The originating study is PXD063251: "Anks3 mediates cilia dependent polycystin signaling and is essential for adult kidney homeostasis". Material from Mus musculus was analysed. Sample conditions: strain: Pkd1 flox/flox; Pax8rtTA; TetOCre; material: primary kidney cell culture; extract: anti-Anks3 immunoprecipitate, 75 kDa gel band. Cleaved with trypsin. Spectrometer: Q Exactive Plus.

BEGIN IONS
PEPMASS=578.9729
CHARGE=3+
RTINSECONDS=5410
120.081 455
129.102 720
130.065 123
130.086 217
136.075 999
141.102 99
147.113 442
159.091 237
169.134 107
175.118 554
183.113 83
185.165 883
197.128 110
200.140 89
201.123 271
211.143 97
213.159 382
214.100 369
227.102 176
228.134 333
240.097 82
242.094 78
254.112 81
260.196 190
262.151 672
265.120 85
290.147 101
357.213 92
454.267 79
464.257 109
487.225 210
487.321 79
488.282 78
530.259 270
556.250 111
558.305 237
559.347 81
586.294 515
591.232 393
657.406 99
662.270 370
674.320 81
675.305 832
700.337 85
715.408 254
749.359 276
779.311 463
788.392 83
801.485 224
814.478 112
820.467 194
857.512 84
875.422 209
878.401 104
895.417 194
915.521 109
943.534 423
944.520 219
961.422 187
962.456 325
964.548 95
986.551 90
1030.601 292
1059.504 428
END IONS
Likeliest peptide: NRDTVYEEQINILK, high
Calculated monoisotopic mass: 1733.8948 Da
Precursor error: +1.2 ppm
Bonds covered: 7 of 13
From protein: Unconventional myosin-Vb (Myo5b, P21271)
Location: 568-581
Organism: Mus musculus
Annotation: y1-H2O 129.102 | y1-NH3 130.086 | imm Y 136.075 | y1 147.113 | y2 260.196 | b4 487.225 | y4 487.321 | b5 586.294 | b6 749.359 | y7 857.512 | b7 878.401 | y8 986.551